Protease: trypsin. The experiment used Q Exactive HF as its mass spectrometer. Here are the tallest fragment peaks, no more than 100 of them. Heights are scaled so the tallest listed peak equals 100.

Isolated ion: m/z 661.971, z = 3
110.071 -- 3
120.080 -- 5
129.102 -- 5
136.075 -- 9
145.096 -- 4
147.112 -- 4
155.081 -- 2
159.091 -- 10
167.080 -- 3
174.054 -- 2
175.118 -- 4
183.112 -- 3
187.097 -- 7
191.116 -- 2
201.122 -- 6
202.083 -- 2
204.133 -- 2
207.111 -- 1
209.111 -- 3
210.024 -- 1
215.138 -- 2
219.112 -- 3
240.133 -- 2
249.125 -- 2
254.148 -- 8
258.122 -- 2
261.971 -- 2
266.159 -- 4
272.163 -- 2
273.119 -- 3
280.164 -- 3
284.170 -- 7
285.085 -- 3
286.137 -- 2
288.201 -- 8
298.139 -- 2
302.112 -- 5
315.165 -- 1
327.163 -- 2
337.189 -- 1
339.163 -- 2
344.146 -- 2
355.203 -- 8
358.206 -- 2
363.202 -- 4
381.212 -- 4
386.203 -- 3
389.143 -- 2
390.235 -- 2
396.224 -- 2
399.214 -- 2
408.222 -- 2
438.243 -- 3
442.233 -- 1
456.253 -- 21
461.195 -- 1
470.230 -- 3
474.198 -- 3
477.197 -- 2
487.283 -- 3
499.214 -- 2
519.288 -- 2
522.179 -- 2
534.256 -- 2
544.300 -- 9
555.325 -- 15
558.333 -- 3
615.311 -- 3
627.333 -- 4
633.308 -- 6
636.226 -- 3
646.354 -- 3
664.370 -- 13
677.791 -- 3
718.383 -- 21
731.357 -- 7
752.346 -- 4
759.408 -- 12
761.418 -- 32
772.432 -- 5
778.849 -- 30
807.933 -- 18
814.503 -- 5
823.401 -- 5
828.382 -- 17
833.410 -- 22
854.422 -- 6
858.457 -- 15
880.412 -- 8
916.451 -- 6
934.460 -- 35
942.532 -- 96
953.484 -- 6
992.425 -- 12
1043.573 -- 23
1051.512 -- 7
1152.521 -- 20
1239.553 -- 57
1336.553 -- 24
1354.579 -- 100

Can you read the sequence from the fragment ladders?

The neutral mass of the precursor (m/z 661.971, 3+) is 1982.891 Da.

The y-ion series, read from the C-terminus, with a start of 19.018 (water plus a proton):
y1 147.112: +128.094 = K
y2 284.170: +137.058 = H
y3 355.203: +71.033 = A
y4 456.253: +101.050 = T
y5 555.325: +99.072 = V
y6 718.383: +163.058 = Y
y7 833.410: +115.027 = D
y8 934.460: +101.050 = T
y? 1152.521: +218.061 = maybe A + M(+15.99), or M + S; order not shown
y? 1239.553: +87.032 = S
y? 1354.579: +115.026 = D
How far from the last y ion to MH+? 629.32 = a gap, left open

The steps fix [629.32 Da]DS[218.061 Da]TDYVTAHK, where a mass stands for residues that they leave open.

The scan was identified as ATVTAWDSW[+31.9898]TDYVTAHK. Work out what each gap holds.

629.32 = ATVTAW (calculated 629.317)
218.061 = W[+31.9898] (calculated 218.069)
Its calculated mass is 1982.901 Da, and the precursor gives 1982.891.

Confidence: 0.90
Labelled peaks: imm. H = 110.071 | y1-H2O = 129.102 | imm. Y = 136.075 | a2 = 145.096 | y1 = 147.112 | b2-H2O = 155.081 | imm. W = 159.091 | internal TV-H2O = 183.112 | internal TV = 201.122 | b3-H2O = 254.148 | internal AW = 258.122 | y2-H2O = 266.159 | y2 = 284.170 | internal WD = 302.112 | y3 = 355.203 | internal WDS = 389.143 | y4-H2O = 438.243 | y4 = 456.253 | internal TAWD = 474.198 | internal DSW[+31.9898]T = 522.179 | y5 = 555.325 | y11++ = 677.791 | y6 = 718.383 | y7 = 833.410 | y8-H2O = 916.451 | y8 = 934.460 | y9 = 1152.521 | y10 = 1239.553 | y11 = 1354.579